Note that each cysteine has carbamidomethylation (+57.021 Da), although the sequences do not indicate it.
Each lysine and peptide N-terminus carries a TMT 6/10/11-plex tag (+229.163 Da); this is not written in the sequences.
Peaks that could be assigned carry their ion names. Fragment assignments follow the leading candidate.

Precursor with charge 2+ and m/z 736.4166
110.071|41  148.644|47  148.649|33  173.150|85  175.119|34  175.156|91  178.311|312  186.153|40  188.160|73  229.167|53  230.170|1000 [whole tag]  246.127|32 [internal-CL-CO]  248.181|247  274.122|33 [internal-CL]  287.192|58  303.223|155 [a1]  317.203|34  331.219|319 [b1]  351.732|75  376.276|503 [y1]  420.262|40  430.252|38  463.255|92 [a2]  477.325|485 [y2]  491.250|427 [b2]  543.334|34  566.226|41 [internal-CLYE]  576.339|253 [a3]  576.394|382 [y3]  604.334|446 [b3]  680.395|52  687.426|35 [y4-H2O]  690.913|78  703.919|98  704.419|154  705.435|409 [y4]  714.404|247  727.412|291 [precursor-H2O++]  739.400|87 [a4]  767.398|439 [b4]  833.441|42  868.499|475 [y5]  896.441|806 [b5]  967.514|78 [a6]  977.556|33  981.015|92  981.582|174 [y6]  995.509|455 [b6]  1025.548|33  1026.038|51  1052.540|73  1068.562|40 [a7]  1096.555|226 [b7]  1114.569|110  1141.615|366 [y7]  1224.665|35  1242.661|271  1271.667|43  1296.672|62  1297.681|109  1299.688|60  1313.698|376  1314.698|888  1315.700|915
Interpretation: TCLYEVTK (99%)
Modifications: only the fixed ones
Molecular formula: C60[13C]8H112N12[15N]2O19S
Monoisotopic mass: 1470.8158 Da
Intensity explained: 61%
Cleavages seen: 7 of 7

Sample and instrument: Species of origin: Arabidopsis thaliana. Conditions of this sample: strain: Col-4; material: seedlings; genotype: wild type; medium: half-strength Murashige and Skoog, 1% sucrose, agar; fraction: 5. The digestion used trypsin. Peptides were fragmented with HCD and the spectra were recorded on Orbitrap Fusion Lumos.